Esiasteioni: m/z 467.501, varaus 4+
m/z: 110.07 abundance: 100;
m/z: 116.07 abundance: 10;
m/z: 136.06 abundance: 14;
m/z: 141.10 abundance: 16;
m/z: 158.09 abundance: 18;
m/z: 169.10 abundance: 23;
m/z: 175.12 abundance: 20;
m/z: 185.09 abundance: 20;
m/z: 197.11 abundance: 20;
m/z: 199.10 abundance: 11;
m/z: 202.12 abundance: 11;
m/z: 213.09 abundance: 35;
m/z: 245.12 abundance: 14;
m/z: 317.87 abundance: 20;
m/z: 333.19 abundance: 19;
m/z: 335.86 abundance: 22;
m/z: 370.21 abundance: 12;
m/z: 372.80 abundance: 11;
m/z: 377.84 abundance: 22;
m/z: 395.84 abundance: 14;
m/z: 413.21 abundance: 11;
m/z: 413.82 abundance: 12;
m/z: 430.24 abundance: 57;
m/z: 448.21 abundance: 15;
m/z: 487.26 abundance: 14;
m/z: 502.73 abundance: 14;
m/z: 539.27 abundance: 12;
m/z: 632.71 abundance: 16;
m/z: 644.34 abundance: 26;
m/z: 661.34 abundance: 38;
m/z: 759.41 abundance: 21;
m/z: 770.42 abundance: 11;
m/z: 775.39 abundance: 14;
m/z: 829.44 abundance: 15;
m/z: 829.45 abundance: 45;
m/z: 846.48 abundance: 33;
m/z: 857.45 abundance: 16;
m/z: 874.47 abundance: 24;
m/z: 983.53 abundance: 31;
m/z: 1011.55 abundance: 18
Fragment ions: 175.12 y(1) +R, 333.19 y(3) +AS, 430.24 y(4) +P, 759.41 y(7) +DIT, 770.42 y(14)^2, 874.47 b(8), 1011.55 b(9) +H, 158.09 y(1)-17, 245.12 y(2)-17, 413.21 y(4)-17, 197.11 b(2)-17, 448.21 b(4)-17, 661.34 b(6)-17, 857.45 b(8)-17, 185.09 int. PD-28, 213.09 int. PD, 110.07 imm H
Candidate sequences: {"GRNHGRPVHPDITPASR": 0.90}
Formula: C78H127N31O23 | Share of listed intensity explained: 52% | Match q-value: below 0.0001 | Observed mass: 1865.975 Da

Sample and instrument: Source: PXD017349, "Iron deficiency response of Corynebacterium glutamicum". Material from Corynebacterium glutamicum ATCC 13032 was analysed. The sample: strain: ATCC 13032; genotype: wild type; material: cells; medium: glucose minimal medium; time: late exponential phase; treatment: regular iron; dose: 36 µM iron. Enzyme used for proteolysis: trypsin. The mass spectrometer was TripleTOF 6600.